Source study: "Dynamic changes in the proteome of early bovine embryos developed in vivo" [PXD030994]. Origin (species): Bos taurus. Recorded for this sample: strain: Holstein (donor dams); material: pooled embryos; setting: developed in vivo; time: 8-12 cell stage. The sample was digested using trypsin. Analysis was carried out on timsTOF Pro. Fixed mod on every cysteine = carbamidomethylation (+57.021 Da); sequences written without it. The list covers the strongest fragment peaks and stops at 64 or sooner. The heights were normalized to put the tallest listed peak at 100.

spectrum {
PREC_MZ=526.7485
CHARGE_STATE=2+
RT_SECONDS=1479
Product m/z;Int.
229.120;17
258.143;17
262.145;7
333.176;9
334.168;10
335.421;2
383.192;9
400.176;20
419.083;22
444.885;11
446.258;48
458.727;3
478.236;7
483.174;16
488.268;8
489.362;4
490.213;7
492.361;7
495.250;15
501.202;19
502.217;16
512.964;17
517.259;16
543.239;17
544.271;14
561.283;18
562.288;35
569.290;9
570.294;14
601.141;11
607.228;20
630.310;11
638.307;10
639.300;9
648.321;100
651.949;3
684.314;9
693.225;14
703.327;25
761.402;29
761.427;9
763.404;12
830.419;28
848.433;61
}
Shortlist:
1) GM(+15.99)SISDLADK: confident
Chemical formula: C42H73N11O18S
Theoretical neutral mass: 1051.4856 Da
Matched intensity: 50%
Cleavages seen: 7 of 9
Observed mass: 1051.482 Da
Order not fixed by the main ion series: G1-M2, D9-K10
What each peak is: 262.145: y2 | 333.176: y3 | 446.258: y4 | 561.283: y5 | 648.321: y6 | 761.402: y7 | 848.433: y8 | 607.228: b6 | 544.271: y5-NH3 | 630.310: y6-H2O | 830.419: y8-H2O | 543.239: b6-CH4SO | 229.120: DL internal